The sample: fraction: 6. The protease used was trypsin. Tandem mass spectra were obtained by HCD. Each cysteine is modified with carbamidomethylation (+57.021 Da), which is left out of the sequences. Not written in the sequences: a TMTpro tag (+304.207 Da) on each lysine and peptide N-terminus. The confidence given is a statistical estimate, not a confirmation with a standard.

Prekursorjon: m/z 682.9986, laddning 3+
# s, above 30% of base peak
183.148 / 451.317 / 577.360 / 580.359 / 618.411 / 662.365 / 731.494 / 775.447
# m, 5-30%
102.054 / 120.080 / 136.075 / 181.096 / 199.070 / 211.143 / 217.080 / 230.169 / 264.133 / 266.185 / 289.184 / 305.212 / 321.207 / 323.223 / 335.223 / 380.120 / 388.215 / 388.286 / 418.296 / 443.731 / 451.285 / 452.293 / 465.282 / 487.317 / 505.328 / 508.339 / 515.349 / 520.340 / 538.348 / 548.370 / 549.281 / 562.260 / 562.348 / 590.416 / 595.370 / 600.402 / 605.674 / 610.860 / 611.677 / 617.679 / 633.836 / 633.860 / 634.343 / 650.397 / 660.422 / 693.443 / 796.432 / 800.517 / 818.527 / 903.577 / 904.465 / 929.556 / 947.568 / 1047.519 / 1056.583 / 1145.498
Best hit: not identified
Observed mass: 2045.974 Da